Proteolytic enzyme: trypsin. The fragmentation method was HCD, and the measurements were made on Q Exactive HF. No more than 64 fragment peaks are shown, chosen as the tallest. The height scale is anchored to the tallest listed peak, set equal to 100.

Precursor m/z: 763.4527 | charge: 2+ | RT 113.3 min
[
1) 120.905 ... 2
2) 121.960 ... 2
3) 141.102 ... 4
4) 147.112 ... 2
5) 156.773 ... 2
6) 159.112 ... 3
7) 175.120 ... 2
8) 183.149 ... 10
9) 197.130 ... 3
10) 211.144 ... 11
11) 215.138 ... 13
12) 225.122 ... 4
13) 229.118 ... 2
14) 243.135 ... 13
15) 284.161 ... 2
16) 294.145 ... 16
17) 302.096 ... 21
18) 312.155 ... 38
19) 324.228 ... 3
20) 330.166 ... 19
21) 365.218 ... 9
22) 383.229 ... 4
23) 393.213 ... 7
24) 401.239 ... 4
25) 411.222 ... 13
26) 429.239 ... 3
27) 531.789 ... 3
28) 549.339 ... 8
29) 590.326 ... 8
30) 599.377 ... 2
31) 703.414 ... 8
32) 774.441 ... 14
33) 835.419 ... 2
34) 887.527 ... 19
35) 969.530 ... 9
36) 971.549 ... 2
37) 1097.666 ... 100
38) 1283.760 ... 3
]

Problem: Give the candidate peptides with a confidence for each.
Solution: ELSVPIIALSQLSR (prob. 99%)

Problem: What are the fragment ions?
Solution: 175.120 [y(1)]; 590.326 [y(5)]; 703.414 [y(6)]; 774.441 [y(7)]; 887.527 [y(8)]; 1097.666 [y(10)]; 549.339 [y(10)^2+]; 1283.760 [y(12)]; 243.135 [b(2)]; 330.166 [b(3)]; 429.239 [b(4)]; 225.122 [b(2)-H2O]; 312.155 [b(3)-H2O]; 411.222 [b(4)-H2O]; 215.138 [a(2)]; 401.239 [a(4)]; 183.149 [internal PI-CO]; 197.130 [internal VP]; 211.144 [internal PI]; 284.161 [internal SVP]; 324.228 [internal PII]

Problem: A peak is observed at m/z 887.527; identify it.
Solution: m/z 887.527: y(8), the last 8 residues (IALSQLSR), charge 1+.